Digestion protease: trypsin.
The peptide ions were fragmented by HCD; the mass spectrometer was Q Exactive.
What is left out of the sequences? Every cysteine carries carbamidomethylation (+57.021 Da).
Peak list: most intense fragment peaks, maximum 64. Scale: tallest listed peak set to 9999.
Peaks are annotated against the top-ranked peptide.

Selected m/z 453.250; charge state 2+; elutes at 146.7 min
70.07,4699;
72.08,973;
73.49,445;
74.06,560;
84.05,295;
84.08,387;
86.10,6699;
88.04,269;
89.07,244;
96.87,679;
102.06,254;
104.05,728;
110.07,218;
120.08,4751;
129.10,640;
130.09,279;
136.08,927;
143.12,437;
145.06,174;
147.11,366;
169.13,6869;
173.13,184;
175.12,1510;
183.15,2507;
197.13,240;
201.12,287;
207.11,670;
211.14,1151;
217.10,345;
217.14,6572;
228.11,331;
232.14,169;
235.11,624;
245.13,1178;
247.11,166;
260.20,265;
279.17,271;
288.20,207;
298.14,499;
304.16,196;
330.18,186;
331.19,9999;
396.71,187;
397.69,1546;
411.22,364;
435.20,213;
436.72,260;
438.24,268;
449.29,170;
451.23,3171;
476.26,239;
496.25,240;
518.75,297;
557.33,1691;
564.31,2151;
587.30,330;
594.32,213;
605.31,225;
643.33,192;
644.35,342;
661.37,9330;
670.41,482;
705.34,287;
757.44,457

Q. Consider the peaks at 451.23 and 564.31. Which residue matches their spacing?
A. The residue mass of leucine or isoleucine (L/I) is 113.08, which matches the gap of 113.08.

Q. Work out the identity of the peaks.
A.
175.12,y1 +R
304.16,y2 +E
451.23,y3 +F
564.31,y4 +L
661.37,y5 +P
331.19,y5(2+)
396.71,y6(2+) +M
245.13,b2 +LM
644.35,y5-NH3
217.14,a2
183.15,internal PL-CO
211.14,internal PL
70.07,immonium P
84.05,immonium E-H2O
86.10,immonium L/I
102.06,immonium E
104.05,immonium M
120.08,immonium F

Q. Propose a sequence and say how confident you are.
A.
1. LMPLFER 0.99